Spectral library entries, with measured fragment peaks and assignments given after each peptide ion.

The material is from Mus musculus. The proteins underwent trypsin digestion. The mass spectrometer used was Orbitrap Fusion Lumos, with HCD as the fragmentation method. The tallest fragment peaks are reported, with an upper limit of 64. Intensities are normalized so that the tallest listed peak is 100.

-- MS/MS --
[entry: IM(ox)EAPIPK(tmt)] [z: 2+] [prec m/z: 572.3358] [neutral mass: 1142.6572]
169.134;2
180.102;17
183.149;4 (internal PI-CO)
197.129;3 (b2-CH4SO)
211.144;2 (internal PI)
230.170;7 (intact tag)
244.100;2
259.075;2 (internal M(ox)E-H2O)
261.127;14 (b2)
277.086;8 (internal M(ox)E)
284.124;2
305.080;1
307.650;2
326.171;4 (b3-CH4SO)
330.112;3 (internal M(ox)EA-H2O)
348.123;8 (internal M(ox)EA)
372.159;1 (b3-H2O)
376.118;1
376.276;8 (y1)
390.170;14 (b3)
397.208;3 (b4-CH4SO)
461.207;3 (b4)
472.326;1
473.329;100 (y2)
477.323;3
586.413;4 (y3)
642.287;1
683.466;26 (y4)
754.503;4 (y5)
865.535;1 (y6-H2O)
883.545;4 (y6)
Conf.: near certain

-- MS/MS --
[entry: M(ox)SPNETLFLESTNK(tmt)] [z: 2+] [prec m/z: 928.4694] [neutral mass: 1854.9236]
120.081;5 (imm(F))
143.082;5
167.081;7 (internal SP-H2O)
178.198;11
178.205;24
184.108;9 (internal PN-CO)
185.092;4 (internal SP)
195.076;6
207.080;11 (a2)
212.103;35 (internal PN)
213.087;5
230.170;52 (intact tag)
235.075;9 (b2)
235.119;4
244.092;5 (internal NE)
261.160;4 (internal LF)
281.125;6
309.120;4
313.151;6
324.119;4
327.130;7 (internal NET-H2O)
330.270;4
341.146;41 (internal PNE)
345.141;4 (internal NET)
376.276;37 (y1)
407.156;8
424.183;19
425.167;7
428.178;5 (internal SPNE)
442.193;20 (internal PNET)
463.308;10
490.319;29 (y2)
508.259;7
509.269;4
511.215;7 (b5-CH4SO)
527.282;5
537.266;6
555.277;6 (internal PNETL)
575.213;4 (b5)
576.392;5
591.367;26 (y3)
607.327;9
635.322;4
658.250;5 (b6-H2O)
660.388;4 (y4-H2O)
678.398;74 (y4)
702.346;4 (internal PNETLF)
767.426;5
789.430;17 (y5-H2O)
790.416;4 (y5-NH3)
807.441;75 (y5)
881.513;4
920.525;85 (y6)
949.476;4
1040.016;6
1049.579;7 (y7-H2O)
1050.570;4 (y7-NH3)
1067.593;100 (y7)
1162.665;4 (y8-H2O)
1180.676;38 (y8)
1281.724;31 (y9)
1392.756;4 (y10-H2O)
1410.767;9 (y10)
1524.810;5 (y11)
Conf.: near certain

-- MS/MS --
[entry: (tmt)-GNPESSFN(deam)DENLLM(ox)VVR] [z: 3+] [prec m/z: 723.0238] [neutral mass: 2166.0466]
120.081;53 (imm(F))
136.075;11
175.119;20 (y1)
178.198;6
178.204;20
186.087;6
207.113;10
213.087;10
216.098;6
230.170;14 (intact tag)
231.061;6 (internal N(deam)D)
259.093;8
274.187;10 (y2)
287.192;6 (b1)
305.655;8
342.130;7
345.141;6
373.240;12 (a2)
373.256;10 (y3)
376.276;33
401.235;100 (b2)
402.218;5
456.293;17 (y4-CH4SO)
489.359;7
498.287;7 (b3)
505.193;5
505.318;35
520.291;13 (y4)
569.377;32 (y5-CH4SO)
599.335;16 (a4)
618.403;18
627.330;41 (b4)
633.376;19 (y5)
682.461;15 (y6-CH4SO)
686.367;11 (a5)
696.352;18 (b5-H2O)
698.330;7
714.362;28 (b5)
746.459;8 (y6)
765.373;6
773.399;21 (a6)
781.466;9
783.384;41 (b6-H2O)
796.504;21 (y7-CH4SO)
801.394;39 (b6)
834.529;5
860.502;11 (y7)
907.537;5
910.507;6
920.468;10 (a7)
925.547;28 (y8-CH4SO)
948.462;12 (b7)
974.475;13
989.545;10 (y8)
1040.573;20 (y9-CH4SO)
1073.544;6
1122.586;7
1138.574;10
1155.600;54 (y10-CH4SO)
1178.516;7 (b9)
1219.600;16 (y10)
1302.671;9 (y11-CH4SO)
1421.601;6 (b11)
1476.731;5 (y13-CH4SO)
Conf.: very likely

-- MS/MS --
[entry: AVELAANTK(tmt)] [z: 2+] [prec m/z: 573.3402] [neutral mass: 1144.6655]
143.081;4 (internal AA)
143.118;71 (a2)
157.133;4 (internal LA-CO)
169.134;2
171.113;74 (b2)
178.203;12
185.128;6 (internal LA)
197.128;10
201.123;2 (internal VE-CO)
214.118;2
215.139;19 (internal EL-CO)
225.123;4 (internal EL-H2O)
229.118;8 (internal VE)
230.170;28 (intact tag)
242.150;4
243.134;12 (internal EL)
256.166;4 (internal LAA)
257.125;2 (internal AAN)
268.166;4
272.124;2
272.160;2 (a3)
282.145;2 (b3-H2O)
287.674;4
296.161;12 (internal ELA-H2O)
300.155;55 (b3)
313.244;2
314.171;12 (internal ELA)
314.186;2
322.700;2 (y4-H2O++)
323.192;2 (y4-NH3++)
326.171;4
339.203;2
342.203;5 (internal VEL)
358.710;2 (y5-NH3++)
367.197;3
368.218;4
370.197;2
371.193;6
376.276;44 (y1)
385.208;8 (internal ELAA)
385.245;5 (a4)
413.239;11 (b4)
439.255;5
456.282;3 (a5)
459.313;6 (y2-H2O)
477.297;2
477.323;45 (y2)
484.277;3 (b5)
487.308;3
533.277;2
591.366;71 (y3)
644.393;6 (y4-H2O)
645.377;19 (y4-NH3)
662.403;100 (y4)
673.371;2
715.429;7 (y5-H2O)
716.414;19 (y5-NH3)
733.440;89 (y5)
789.428;2
829.496;4 (y6-NH3)
846.523;24 (y6)
957.555;4 (y7-H2O)
958.538;4 (y7-NH3)
975.566;12 (y7)
Conf.: near certain

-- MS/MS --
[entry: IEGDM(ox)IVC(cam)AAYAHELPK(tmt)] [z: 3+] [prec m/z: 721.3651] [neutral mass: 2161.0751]
136.076;4 (imm(Y))
178.201;5
209.103;4 (internal AH)
215.139;18 (a2)
230.170;9 (intact tag)
232.075;3 (internal C(cam)A)
233.132;4
243.134;9 (b2)
256.093;4
260.106;3 (internal VC(cam))
263.070;6 (internal DM(ox))
267.109;6 (internal HE)
284.088;5 (internal EGD-H2O)
302.098;4 (internal EGD)
303.112;10 (internal C(cam)AA)
320.091;17 (internal GDM(ox))
331.144;4 (internal VC(cam)A)
338.146;8 (internal AHE)
339.130;3
362.183;4
376.276;17 (y1)
402.181;4 (internal VC(cam)AA)
415.183;3 (b4)
426.761;7 (y5++)
431.123;12
433.175;3 (internal GDM(ox)I)
449.134;4 (internal EGDM(ox))
452.214;4
466.176;3 (internal C(cam)AAY)
473.329;100 (y2)
501.210;3 (internal YAHE)
516.213;4
534.223;3 (a5)
537.213;3
544.207;3 (b5-H2O)
562.218;3 (b5)
572.247;3
586.413;29 (y3)
615.350;3
643.282;4
646.277;3
674.272;4
694.864;5 (y10++)
695.365;11
697.445;6 (y4-H2O)
715.455;25 (y4)
744.398;6 (y11++)
744.899;10
746.443;3
773.340;3
801.441;4
803.314;5
852.514;21 (y5)
902.383;5
916.398;4 (b8-H2O)
923.551;13 (y6)
958.595;3
1015.466;4
1086.614;6 (y7)
1157.650;5 (y8)
1229.692;4
1388.719;3 (y10)
1389.720;6
1488.789;3
Conf.: near certain

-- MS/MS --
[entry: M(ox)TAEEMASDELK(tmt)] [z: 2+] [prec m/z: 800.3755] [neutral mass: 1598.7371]
155.081;7 (internal TA-H2O)
157.097;10
167.081;5
173.092;9 (internal TA)
175.119;7
178.204;47
179.048;5
185.092;9 (b2-CH4SO)
199.108;5
201.087;7 (internal AE)
203.084;6 (internal MA)
205.064;6
212.103;7
221.095;11 (a2)
227.102;7
230.170;42 (intact tag)
231.079;9 (b2-H2O)
238.118;5
249.090;75 (b2)
256.129;5 (b3-CH4SO)
259.092;9 (internal EE)
274.121;6
276.101;26
284.124;7
298.139;5
302.117;8 (b3-H2O)
312.118;6 (internal AEE-H2O)
320.127;24 (b3)
330.130;12 (internal AEE)
358.229;5
361.153;5
372.122;5
372.245;5
376.276;77 (y1)
385.171;4 (b4-CH4SO)
413.167;6
431.159;10 (b4-H2O)
449.169;16 (b4)
469.168;14
487.183;5
489.359;47 (y2)
514.214;5 (b5-CH4SO)
542.190;5
560.202;8 (b5-H2O)
578.214;5 (b5)
600.393;14 (y3-H2O)
603.774;5
618.402;54 (y3)
699.387;5
733.429;34 (y4)
782.324;5
802.451;10 (y5-H2O)
820.461;99 (y5)
849.515;5
891.498;100 (y6)
987.491;9
1022.539;65 (y7)
1083.036;5
1133.569;13 (y8-H2O)
1151.581;31 (y8)
1262.616;9 (y9-H2O)
1280.624;27 (y9)
1351.658;19 (y10)
1452.709;5 (y11)
Conf.: near certain